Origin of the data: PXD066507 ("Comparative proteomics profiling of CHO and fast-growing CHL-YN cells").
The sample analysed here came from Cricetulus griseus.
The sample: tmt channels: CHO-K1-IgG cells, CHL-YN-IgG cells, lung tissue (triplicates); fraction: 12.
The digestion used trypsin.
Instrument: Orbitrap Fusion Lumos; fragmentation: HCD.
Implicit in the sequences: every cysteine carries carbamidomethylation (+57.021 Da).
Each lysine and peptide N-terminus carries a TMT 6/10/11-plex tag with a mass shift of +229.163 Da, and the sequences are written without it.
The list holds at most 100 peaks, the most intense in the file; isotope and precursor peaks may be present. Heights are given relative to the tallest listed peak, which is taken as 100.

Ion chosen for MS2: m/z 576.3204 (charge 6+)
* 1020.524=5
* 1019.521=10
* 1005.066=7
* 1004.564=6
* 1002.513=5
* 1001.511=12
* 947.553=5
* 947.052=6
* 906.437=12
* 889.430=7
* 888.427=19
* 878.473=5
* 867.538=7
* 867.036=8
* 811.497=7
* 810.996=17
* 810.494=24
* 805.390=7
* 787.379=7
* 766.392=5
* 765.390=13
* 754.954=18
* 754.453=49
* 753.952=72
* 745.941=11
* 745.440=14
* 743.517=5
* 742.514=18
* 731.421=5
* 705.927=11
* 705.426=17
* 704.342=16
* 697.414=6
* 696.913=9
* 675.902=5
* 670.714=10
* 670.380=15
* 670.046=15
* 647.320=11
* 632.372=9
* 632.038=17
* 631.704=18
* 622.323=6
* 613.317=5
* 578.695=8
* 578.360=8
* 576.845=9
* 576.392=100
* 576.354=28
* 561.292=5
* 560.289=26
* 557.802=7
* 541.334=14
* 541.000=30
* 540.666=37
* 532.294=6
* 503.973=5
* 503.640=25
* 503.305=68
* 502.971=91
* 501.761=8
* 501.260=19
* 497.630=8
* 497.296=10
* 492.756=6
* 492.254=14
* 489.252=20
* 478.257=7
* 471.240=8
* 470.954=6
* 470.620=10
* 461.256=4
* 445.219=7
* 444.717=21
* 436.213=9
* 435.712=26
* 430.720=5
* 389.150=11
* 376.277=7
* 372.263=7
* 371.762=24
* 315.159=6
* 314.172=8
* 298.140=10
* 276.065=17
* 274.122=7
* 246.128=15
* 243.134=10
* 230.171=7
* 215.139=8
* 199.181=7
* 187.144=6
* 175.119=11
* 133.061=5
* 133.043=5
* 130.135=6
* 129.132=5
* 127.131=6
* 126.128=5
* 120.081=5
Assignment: DGSASGTTLLEALDCILPPTRPTDKPLR, confident, 99%
PTMs: only the fixed ones | Formula: C144[13C]8H256N38[15N]2O48S | Precursor mass error: +1.1 ppm | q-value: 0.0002
Ion assignments:
126.128 → tag reporter
127.131 → tag reporter
129.132 → tag reporter
130.135 → tag reporter
133.043 → immonium C(cam)
175.119 → y1
187.144 → int TL-CO
215.139 → int TL
230.171 → whole tag
243.134 → int LE
246.128 → int CI-CO
274.122 → int CI
276.065 → int DC
314.172 → int LEA
371.762 → y4^2+
372.263 → y4^2+ 13C
389.150 → int LDC
461.256 → a3
470.620 → y10^3+
470.954 → y10^3+ 13C
471.240 → b3-H2O
489.252 → b3
502.971 → y11^3+
503.305 → y11^3+ 13C
503.640 → y11^3+ 13C2
503.973 → y11^3+ 13C3
532.294 → a4
540.666 → y12^3+
541.000 → y12^3+ 13C
541.334 → y12^3+ 13C2
560.289 → b4
561.292 → b4 13C
578.360 → y13^3+
578.695 → y13^3+ 13C
631.704 → y14^3+
632.038 → y14^3+ 13C
632.372 → y14^3+ 13C2
647.320 → b5
670.046 → y15^3+
670.380 → y15^3+ 13C
670.714 → y15^3+ 13C2
696.913 → y10-NH3^2+
697.414 → y10-NH3^2+ 13C
704.342 → b6
705.426 → y10^2+
705.927 → y10^2+ 13C
731.421 → y17^3+
742.514 → y4
743.517 → y4 13C
745.440 → y11-NH3^2+
745.941 → y11-NH3^2+ 13C
753.952 → y11^2+
754.453 → y11^2+ 13C
754.954 → y11^2+ 13C2
787.379 → b7-H2O
805.390 → b7
810.494 → y12^2+
810.996 → y12^2+ 13C
811.497 → y12^2+ 13C2
867.036 → y13^2+
867.538 → y13^2+ 13C
888.427 → b8-H2O
889.430 → b8-H2O 13C
906.437 → b8
947.052 → y14^2+
947.553 → y14^2+ 13C
1001.511 → b9-H2O
1002.513 → b9-H2O 13C
1004.564 → y15^2+
1005.066 → y15^2+ 13C
1019.521 → b9
1020.524 → b9 13C